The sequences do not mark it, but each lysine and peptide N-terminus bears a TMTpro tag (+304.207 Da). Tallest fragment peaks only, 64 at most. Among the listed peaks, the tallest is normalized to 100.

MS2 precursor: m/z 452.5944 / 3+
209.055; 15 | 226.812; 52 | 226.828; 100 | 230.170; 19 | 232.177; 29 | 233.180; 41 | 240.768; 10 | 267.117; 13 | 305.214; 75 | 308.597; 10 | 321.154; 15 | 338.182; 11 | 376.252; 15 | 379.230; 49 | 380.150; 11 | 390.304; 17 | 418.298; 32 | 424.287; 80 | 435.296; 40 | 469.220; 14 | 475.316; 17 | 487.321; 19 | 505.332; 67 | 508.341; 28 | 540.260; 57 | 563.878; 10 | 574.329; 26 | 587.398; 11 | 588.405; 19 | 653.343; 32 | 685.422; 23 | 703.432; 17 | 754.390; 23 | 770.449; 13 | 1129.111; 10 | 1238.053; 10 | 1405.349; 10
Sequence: LSPTLAMYR (confidence 99%)
Calculated mass: 1354.7603 Da
Share of listed intensity explained: 39%
Neutral mass: 1354.761 Da
Order not fixed by the main ion series: Y8-R9
Assignments: 338.182 -> y2 | 469.220 -> y3 | 540.260 -> y4 | 653.343 -> y5 | 754.390 -> y6 | 418.298 -> b1 | 505.332 -> b2 | 703.432 -> b4 | 321.154 -> y2-NH3 | 487.321 -> b2-H2O | 685.422 -> b4-H2O | 390.304 -> a1 | 305.214 -> whole tag

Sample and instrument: The digestion used trypsin. Spectra from Orbitrap Fusion Lumos.